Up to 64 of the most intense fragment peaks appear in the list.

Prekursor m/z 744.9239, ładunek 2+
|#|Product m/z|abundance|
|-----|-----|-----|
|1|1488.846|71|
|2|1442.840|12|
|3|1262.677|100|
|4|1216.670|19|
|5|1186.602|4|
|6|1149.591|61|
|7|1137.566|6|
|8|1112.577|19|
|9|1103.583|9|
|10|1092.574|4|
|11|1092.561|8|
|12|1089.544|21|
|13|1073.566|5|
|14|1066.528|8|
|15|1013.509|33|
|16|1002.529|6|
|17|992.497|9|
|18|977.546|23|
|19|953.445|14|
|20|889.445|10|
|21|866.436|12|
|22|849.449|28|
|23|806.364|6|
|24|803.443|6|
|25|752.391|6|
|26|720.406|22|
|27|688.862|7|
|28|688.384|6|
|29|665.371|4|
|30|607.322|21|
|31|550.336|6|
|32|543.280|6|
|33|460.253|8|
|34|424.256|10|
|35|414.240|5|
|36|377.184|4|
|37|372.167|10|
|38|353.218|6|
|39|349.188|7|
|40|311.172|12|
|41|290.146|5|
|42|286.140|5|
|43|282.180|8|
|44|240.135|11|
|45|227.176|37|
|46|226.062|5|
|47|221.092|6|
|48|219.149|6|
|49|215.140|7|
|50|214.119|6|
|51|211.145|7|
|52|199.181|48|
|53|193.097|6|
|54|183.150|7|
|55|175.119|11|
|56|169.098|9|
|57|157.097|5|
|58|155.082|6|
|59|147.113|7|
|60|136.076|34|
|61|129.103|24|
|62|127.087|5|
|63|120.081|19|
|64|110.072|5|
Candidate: LIIGDKEIFGIS(fo)R
P(correct): 90%
Share of listed intensity explained: 51%
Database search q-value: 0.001
From protein: Bifunctional ligase/repressor BirA (birA, P06709)
Residues: 278-290
Organism: Escherichia coli
Residues the ladder does not order: G10-I11
What each peak is:
ion	m/z
y1+	175.12
y2+	290.15
y4+	460.25
y5+	607.32
y6+	720.41
y7+	849.45
y8+	977.55
y9+	1092.57
y10+	1149.59
y11+	1262.68
y12++	688.38
b2+	227.18
a2+	199.18
prec+	1488.85
int IGD	286.14
immonium F	120.08

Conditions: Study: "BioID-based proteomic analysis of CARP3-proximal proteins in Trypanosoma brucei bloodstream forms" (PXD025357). Species of origin: Trypanosoma brucei. Recorded for this sample: material: cells; time: bloodstream form. For digestion, trypsin was used. Recorded on Q Exactive. The peak lists were processed by MaxQuant, which moves fragments of known charge to their 1+ m/z.